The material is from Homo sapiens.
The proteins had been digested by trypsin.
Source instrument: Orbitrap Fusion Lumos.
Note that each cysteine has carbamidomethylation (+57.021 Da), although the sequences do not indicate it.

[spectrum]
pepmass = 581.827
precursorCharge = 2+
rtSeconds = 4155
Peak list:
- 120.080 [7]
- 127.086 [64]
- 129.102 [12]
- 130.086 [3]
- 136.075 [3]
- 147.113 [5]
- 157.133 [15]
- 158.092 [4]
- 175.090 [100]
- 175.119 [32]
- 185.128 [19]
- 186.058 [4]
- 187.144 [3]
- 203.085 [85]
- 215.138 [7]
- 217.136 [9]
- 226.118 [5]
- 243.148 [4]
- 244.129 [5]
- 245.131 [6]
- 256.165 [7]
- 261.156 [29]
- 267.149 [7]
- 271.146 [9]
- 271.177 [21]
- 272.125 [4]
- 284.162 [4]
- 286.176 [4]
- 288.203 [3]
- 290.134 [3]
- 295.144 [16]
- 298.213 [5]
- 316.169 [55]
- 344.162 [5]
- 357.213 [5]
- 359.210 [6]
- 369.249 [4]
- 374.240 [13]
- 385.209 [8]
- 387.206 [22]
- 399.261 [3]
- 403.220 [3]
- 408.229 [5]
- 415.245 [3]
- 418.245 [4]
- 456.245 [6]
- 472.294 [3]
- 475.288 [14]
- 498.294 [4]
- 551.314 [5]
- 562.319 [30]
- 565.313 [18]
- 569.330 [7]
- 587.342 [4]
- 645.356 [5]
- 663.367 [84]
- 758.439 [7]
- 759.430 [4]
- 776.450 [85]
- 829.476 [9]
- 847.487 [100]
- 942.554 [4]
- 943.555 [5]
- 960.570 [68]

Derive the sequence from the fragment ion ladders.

With a charge of 2+, the precursor at m/z 581.827 amounts to 1161.639 Da as a neutral molecule.

The y-ion series, read from the C-terminus, with a start of 19.018 (water plus a proton):
y1 147.113: +128.095 = K
y2 261.156: +114.043 = N
y3 374.240: +113.084 = L/I
y4 475.288: +101.048 = T
y5 562.319: +87.031 = S
y6 663.367: +101.048 = T
y7 776.450: +113.083 = L/I
y8 847.487: +71.037 = A
y9 960.570: +113.083 = L/I
Intact peptide (MH+) less the final y ion: 202.08 = tentatively A + M, or D + S, or T + T, order unknown

b ions in order from the N-terminus, measured from a proton (1.007):
b2 203.085: +202.078 = tentatively A + M, or D + S, or T + T, order unknown
b3 316.169: +113.084 = L/I
b4 387.206: +71.037 = A

Together the steps give <gap 202.078>LALTSTLNK, with each open stretch written as its mass. Any L could be I.

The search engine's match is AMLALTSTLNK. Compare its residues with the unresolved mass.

AM accounts for the 202.078 gap (calc. 202.078).
Its calculated mass is 1161.643 Da, and the precursor gives 1161.639.

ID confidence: 0.99
Marked peaks:
- 129.10: y1-H2O
- 130.09: y1-NH3
- 147.11: y1
- 157.13: int(LA-CO)
- 175.09: a2
- 185.13: int(LA)
- 187.14: int(LT-CO)
- 203.09: b2
- 215.14: int(LT)
- 217.14: int(ML-CO)
- 244.13: y2-NH3
- 245.13: int(ML)
- 261.16: y2
- 272.13: int(TST-H2O)
- 286.18: int(ALT)
- 290.13: int(TST)
- 298.21: int(LAL)
- 316.17: b3
- 357.21: y3-NH3
- 359.21: a4
- 374.24: y3
- 387.21: b4
- 399.26: int(LALT)
- 403.22: int(LTST)
- 415.25: y8-H2O(2+)
- 475.29: y4
- 562.32: y5
- 645.36: y6-H2O
- 663.37: y6
- 758.44: y7-H2O
- 759.43: y7-NH3
- 776.45: y7
- 829.48: y8-H2O
- 847.49: y8
- 942.55: y9-H2O
- 943.56: y9-H2O 13C
- 960.57: y9